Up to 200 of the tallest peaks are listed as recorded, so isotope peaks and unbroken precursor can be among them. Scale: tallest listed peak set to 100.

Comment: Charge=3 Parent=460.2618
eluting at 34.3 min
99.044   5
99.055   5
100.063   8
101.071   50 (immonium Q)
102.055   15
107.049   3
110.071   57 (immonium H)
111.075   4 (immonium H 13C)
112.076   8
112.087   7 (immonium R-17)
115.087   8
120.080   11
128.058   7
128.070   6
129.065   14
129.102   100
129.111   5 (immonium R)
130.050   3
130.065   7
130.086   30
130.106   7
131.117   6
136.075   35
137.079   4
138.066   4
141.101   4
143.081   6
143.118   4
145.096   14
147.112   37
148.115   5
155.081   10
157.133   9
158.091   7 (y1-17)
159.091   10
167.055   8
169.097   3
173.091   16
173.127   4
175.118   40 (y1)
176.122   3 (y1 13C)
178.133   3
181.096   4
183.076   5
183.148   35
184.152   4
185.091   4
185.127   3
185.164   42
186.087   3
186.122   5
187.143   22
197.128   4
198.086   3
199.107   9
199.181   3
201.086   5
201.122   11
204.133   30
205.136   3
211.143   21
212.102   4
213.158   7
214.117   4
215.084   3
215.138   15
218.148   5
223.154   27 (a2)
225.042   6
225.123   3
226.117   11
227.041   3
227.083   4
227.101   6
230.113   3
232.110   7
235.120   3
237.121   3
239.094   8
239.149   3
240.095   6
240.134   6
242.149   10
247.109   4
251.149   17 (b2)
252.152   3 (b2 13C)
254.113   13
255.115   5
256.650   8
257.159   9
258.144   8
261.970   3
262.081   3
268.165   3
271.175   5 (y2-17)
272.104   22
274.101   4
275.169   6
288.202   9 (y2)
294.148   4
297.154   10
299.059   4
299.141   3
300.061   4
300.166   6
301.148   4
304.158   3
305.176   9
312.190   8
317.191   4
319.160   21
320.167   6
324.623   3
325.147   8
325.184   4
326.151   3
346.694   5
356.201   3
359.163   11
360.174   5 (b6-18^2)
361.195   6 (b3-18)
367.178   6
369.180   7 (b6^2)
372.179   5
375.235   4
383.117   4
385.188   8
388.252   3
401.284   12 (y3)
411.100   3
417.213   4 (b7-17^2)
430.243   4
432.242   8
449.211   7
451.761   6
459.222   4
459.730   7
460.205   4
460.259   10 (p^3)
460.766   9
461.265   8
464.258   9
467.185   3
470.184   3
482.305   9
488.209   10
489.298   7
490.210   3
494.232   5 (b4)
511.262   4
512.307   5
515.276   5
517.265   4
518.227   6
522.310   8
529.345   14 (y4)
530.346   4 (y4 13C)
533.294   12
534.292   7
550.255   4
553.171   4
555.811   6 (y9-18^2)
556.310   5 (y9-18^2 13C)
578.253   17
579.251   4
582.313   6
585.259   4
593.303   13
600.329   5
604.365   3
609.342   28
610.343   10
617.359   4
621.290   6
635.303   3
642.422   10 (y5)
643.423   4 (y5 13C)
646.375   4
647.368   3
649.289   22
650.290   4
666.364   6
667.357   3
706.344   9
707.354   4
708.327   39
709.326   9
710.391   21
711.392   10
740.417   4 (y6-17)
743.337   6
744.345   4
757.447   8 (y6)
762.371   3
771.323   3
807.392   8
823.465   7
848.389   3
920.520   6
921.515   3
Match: HIQDKDLQLLR
Match confidence: very high
Mods: none
Elemental formula: C60H103N19O18
Precursor mass error: -6.7 ppm
Intensity explained: 19%
Bonds covered: 8 of 10
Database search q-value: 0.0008
Protein's organism: Nitrospira moscoviensis
Order taken from the database: H1-I2, Q3-D4
Probable second peptide in the scan: RYEEALQTLQK [z=3] - y1 147.11, y2 275.17, y3 388.25, b3 449.21, y4 489.30, b4 578.25, y5 617.36, b5 649.29, b6 762.37

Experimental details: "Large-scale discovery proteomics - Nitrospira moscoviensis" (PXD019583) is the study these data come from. In terms of species, the sample is from Nitrospira moscoviensis. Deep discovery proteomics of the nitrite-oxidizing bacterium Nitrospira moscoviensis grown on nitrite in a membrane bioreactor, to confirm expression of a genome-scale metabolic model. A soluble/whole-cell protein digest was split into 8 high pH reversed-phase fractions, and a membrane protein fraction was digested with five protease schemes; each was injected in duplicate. Conditions of this sample: run type: fraction series; strain: M-1; genome: NZ_CP011801.1; material: cells; medium: NOB mineral salts medium with nitrite; setting: membrane bioreactor, steady state; extract: soluble protein fraction, high pH reversed-phase fractionated; fraction: high pH fraction 3. Peptides were generated by digestion with trypsin. Measurements were performed with Q Exactive as the instrument.